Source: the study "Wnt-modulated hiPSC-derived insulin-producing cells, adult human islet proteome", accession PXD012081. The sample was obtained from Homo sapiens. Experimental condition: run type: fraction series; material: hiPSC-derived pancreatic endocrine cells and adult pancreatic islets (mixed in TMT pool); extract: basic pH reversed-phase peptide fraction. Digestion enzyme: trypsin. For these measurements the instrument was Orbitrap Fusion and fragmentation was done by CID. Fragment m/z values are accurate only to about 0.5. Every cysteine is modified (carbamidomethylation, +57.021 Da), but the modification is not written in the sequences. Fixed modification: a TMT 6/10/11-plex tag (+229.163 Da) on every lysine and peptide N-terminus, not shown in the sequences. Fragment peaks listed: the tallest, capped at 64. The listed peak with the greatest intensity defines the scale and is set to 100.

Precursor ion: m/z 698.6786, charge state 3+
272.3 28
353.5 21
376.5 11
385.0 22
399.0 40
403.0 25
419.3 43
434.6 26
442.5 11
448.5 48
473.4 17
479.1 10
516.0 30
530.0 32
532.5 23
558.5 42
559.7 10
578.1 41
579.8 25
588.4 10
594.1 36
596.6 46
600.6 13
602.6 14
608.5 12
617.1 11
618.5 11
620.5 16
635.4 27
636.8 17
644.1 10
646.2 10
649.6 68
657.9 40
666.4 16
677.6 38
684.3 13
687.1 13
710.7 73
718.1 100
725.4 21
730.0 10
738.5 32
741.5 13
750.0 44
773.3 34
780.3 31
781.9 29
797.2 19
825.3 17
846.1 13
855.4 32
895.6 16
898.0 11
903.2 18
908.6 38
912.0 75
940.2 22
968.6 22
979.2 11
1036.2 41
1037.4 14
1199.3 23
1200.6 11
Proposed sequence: VLHGCVYGAQCFSNPR
Confidence in the match: 99%
Lower-ranked matches: none close
Modifications: only the fixed ones; Monoisotopic mass: 2093.0138 Da; Precursor error: +0.1 ppm; Bond coverage: 12 of 15; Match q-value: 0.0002; From protein: Ral GTPase-activating protein subunit alpha-1 (RALGAPA1, Q6GYQ0); Position in protein: 1432-1447; Stretches of unproven order: V1-L2, H3-G4, P15-R16
Peak identities: y2 at 272.3 | b5(2+) at 399.0 | b2 at 442.5 | b6(2+) at 448.5 | y4 at 473.4 | b7(2+) at 530.0 | b8(2+) at 558.5 | b9(2+) at 594.1 | y10(2+) at 600.6 | b4-H2O at 618.5 | y5 at 620.5 | b10(2+) at 657.9 | y12(2+) at 730.0 | y6 at 780.3 | b13-H2O(2+) at 846.1 | b13(2+) at 855.4 | b6 at 895.6 | b14-H2O(2+) at 903.2 | y7 at 908.6 | b14(2+) at 912.0